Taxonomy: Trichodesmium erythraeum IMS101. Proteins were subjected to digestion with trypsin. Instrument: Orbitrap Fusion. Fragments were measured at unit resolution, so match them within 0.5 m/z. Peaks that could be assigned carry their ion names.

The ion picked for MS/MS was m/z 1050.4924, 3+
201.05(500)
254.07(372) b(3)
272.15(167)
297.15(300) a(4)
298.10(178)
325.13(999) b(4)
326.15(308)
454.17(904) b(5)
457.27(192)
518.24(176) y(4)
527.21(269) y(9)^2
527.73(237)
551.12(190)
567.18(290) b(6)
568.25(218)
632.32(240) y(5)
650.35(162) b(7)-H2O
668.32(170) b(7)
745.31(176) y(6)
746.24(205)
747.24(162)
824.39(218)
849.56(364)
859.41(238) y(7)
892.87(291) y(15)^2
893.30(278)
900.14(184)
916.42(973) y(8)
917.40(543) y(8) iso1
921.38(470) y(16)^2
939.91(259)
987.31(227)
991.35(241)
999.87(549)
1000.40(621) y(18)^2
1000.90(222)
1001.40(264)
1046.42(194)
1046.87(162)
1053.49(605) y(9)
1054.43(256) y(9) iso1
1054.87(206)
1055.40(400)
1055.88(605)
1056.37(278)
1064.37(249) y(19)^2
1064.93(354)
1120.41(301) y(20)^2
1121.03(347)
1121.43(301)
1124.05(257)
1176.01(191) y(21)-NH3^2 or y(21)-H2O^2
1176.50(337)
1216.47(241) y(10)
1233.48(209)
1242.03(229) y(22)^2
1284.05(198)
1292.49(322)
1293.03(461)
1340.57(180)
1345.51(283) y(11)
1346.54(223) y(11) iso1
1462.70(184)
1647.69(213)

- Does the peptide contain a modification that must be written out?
  Yes, this peptide carries cyclisation to pyroglutamate on the N-terminus.

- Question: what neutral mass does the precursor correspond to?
  3148.455 Da [(m/z − 1.00728) × 3].

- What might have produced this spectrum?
  (pyro)-QAAAELTNQLQSAGHSVDEYHGNLNQSQR
ID confidence: 0.99

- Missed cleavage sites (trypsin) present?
  Zero missed sites.

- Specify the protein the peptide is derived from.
  RNA helicase (Tery_3732, Q10Y86), residues 260 to 288.

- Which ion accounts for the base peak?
  m/z 325.13, ion b(4), the first 4 residues (QAAA), charge 1+.